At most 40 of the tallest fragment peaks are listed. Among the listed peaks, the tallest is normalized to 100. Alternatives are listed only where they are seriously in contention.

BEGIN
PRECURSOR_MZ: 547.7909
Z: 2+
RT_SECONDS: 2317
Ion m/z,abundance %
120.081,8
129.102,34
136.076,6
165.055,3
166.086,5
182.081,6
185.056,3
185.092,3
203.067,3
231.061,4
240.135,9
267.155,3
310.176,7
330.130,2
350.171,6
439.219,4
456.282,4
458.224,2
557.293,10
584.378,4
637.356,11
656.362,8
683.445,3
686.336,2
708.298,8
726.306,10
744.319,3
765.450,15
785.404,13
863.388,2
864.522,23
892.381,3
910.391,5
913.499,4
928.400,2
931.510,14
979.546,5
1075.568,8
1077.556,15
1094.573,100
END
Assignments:
y1+ +Y 182.081
y2+ +K 310.176
y3+ +E 439.219
y5+ +VV 637.356
y6+ +K 765.450
y7+ +V 864.522
y8+ +D 979.546
b2+ +DD 231.061
b3+ +V 330.130
b4+ +K 458.224
b5+ +V 557.293
b6+ +V 656.362
b7+ +E 785.404
b8+ +K 913.499
a2+ 203.067
precursor+ 1094.573
KVVE internal 456.282
imm(Y) 136.076
Peptide: DDVKVVEKY
Confidence: near certain, 99%
Elemental formula: C49H79N11O17
Error: +1.6 ppm
Bonds covered: 8 of 8
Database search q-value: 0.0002
Protein match: Ubiquitin conjugation factor E4 B (UBE4B, O95155)
Species: Homo sapiens
Order not shown by the fragments: none

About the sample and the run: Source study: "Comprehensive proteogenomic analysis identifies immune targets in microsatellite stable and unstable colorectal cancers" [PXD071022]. Derived from Homo sapiens. Experimental condition: material: primary tumor tissue (large intestine); clinical group: colorectal adenocarcinoma; extract: HLA class I peptides (W6/32 immunoprecipitation). Peptides analyzed as is, no protease digest. The instrument used was Orbitrap Ascend.